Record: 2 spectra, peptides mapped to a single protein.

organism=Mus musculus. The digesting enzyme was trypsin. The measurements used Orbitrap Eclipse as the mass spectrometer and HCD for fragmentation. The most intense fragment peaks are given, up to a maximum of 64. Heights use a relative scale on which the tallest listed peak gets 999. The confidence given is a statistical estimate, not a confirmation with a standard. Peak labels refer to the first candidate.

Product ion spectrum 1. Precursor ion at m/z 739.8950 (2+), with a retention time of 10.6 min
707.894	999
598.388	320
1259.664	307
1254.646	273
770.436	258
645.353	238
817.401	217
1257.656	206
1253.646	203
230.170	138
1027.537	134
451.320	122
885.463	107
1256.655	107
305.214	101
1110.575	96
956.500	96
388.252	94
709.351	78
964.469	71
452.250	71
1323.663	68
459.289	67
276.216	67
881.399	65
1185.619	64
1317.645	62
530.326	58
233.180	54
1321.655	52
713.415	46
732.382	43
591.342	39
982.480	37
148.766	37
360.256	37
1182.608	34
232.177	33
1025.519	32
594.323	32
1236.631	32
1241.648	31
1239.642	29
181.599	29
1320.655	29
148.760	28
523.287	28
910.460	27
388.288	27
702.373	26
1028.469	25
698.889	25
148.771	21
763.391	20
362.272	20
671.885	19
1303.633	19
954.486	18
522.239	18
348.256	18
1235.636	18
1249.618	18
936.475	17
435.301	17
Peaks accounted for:
  451.32 y(1)
  598.39 y(2)
  713.42 y(3)
  770.44 y(4)
  885.46 y(5)
  956.50 y(6)
  1027.54 y(7)
  452.25 b(1)
  523.29 b(2)
  594.32 b(3)
  709.35 b(4)
  881.40 b(6)
  1028.47 b(7)
  459.29 b(2)-CH4SO
  530.33 b(3)-CH4SO
  645.35 b(4)-CH4SO
  702.37 b(5)-CH4SO
  817.40 b(6)-CH4SO
  964.47 b(7)-CH4SO
  707.89 p-CH4SO²⁺
  305.21 whole tag
Proposed peptide: [TMTpro]-M[Oxidation]AADGDFK[TMTpro]
Reliability: 99%

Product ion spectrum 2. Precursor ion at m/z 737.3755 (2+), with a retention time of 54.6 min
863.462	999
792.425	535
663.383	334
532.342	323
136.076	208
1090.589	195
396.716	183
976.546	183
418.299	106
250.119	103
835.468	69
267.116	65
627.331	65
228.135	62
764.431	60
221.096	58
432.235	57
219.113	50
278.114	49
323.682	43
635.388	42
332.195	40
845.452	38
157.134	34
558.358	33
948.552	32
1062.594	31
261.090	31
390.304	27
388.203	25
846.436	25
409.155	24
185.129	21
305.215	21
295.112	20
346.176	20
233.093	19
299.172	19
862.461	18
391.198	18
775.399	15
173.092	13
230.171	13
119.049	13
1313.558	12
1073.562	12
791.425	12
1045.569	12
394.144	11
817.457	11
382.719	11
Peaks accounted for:
  221.10 y(2)
  418.30 b(1)
  532.34 b(2)
  663.38 b(3)
  792.43 b(4)
  863.46 b(5)
  976.55 b(6)
  1090.59 b(7)
  775.40 b(4)-NH3
  845.45 b(5)-H2O
  846.44 b(5)-NH3
  1073.56 b(7)-NH3
  390.30 a(1)
  635.39 a(3)
  764.43 a(4)
  835.47 a(5)
  948.55 a(6)
  1062.59 a(7)
  157.13 internal-AI-CO
  185.13 internal-AI
  228.14 internal-IN
  250.12 internal-NY-CO
  261.09 internal-ME
  267.12 internal-YM-CO
  278.11 internal-NY
  295.11 internal-YM
  299.17 internal-AIN
  391.20 internal-INY
  409.16 internal-NYM
  136.08 Y immonium
  305.22 whole tag
Proposed peptide: [TMTpro]-LNMEAINYMA
Reliability: 99%

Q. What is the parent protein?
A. Galectin-1 (Lgals1, P16045).

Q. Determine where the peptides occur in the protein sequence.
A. LNMEAINYMA (113-122), MAADGDFK (121-128).

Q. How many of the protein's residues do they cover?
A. In residues: 16 of 135, or 12%.